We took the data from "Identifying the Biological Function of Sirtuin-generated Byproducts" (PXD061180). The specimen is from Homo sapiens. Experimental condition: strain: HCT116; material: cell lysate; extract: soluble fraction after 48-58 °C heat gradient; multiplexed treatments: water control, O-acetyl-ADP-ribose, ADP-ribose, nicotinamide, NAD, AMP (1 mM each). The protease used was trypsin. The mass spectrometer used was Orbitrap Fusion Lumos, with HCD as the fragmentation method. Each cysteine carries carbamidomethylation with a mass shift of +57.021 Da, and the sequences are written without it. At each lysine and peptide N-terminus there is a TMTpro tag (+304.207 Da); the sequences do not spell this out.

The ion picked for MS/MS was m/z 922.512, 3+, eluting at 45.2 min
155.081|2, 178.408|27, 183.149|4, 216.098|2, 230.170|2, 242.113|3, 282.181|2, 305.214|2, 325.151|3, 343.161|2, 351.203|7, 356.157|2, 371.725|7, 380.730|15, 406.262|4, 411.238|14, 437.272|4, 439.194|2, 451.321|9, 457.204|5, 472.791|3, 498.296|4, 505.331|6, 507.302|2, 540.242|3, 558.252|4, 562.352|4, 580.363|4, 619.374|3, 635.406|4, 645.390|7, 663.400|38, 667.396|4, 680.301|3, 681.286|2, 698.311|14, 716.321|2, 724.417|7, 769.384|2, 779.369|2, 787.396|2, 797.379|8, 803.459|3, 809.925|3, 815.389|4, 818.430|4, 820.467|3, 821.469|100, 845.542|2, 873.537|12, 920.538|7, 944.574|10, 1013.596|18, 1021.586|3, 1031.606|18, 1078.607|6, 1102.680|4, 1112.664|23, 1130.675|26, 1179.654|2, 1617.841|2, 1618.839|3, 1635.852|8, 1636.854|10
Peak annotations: 451.321 -> y1 +K, 580.363 -> y2 +E, 667.396 -> y3 +S, 724.417 -> y4 +G, 821.469 -> y5 +P, 411.238 -> y5++, 920.538 -> y6 +V, 1021.586 -> y7 +T, 1078.607 -> y8 +G, 1179.654 -> y9 +T, 1635.852 -> y14, 818.430 -> y14++, 406.262 -> b1 +T, 505.331 -> b2 +V, 562.352 -> b3 +G, 663.400 -> b4 +T, 873.537 -> b6 +PI, 944.574 -> b7 +A, 1031.606 -> b8 +S, 1130.675 -> b9 +V, 803.459 -> y5-H2O, 1617.841 -> y14-H2O, 1618.839 -> y14-NH3, 645.390 -> b4-H2O, 1013.596 -> b8-H2O, 1112.664 -> b9-H2O, 635.406 -> a4, 845.542 -> a6, 1102.680 -> a9, 155.081 -> internal PG, 216.098 -> internal TN, 242.113 -> internal PGS, 282.181 -> internal PIA, 343.161 -> internal PGST, 457.204 -> internal PGSTN, 558.252 -> internal PGSTNT, 305.214 -> intact tag, 1636.854 -> y14 iso1
Leading candidate: TVGTPIASVPGSTNTGTVPGSEK (confidence 0.99)
Molecular formula: C107[13C]14H203N27[15N]4O41
Calculated mass: 2764.5104 Da
Intensity explained: 74%
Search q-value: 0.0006
Source protein: 26S proteasome non-ATPase regulatory subunit 1 (PSMD1, Q99460)
Protein's organism: Homo sapiens
Neutral mass: 2764.514 Da
Residues whose order the peaks leave open: P5-I6, P10-N14